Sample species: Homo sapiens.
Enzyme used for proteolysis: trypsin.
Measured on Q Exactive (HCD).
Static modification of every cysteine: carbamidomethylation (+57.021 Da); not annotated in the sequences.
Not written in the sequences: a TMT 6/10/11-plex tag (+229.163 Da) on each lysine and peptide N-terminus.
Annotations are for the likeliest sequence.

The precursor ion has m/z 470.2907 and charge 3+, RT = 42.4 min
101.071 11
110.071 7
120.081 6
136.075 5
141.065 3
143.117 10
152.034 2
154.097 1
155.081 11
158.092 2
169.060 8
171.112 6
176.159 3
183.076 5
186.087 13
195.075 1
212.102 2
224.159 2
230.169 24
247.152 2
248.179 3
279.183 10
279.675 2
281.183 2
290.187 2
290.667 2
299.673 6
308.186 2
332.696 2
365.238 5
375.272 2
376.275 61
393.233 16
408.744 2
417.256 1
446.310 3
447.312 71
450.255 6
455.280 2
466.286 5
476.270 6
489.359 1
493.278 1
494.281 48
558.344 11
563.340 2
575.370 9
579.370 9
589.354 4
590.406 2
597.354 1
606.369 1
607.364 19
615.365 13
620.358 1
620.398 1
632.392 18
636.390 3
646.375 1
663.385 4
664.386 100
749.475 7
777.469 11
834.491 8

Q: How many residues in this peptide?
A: 9 residues long.

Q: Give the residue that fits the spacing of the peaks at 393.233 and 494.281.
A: Gap of 101.048 observed, consistent with residue mass 101.048 for threonine (T).

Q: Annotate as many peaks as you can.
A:
101.071 Imm-Q
136.075 Imm-Y
143.117 internal IG-CO
158.092 internal GQ-CO
171.112 internal IG
186.087 internal GQ
224.159 y2++
230.169 tag ion
279.675 y3-NH3++
308.186 y4-NH3++
365.238 a1
376.275 y1
393.233 b1
447.312 y2
466.286 a2
476.270 b2-H2O
494.281 b2
558.344 y3-NH3
575.370 y3
579.370 a3
589.354 b3-H2O
607.364 b3
615.365 y4-NH3
632.392 y4
636.390 a4
646.375 b4-H2O
664.386 b4
749.475 a5
777.469 b5
834.491 b6

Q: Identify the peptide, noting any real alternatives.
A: YTIGLGQAK
Probability correct: 0.99

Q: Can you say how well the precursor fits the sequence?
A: Error +0.8 ppm vs. calculated m/z 470.2903.

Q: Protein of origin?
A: Hydroxymethylglutaryl-CoA synthase, cytoplasmic (HMGCS1, Q01581), residues 47 to 55.

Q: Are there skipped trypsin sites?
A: Zero.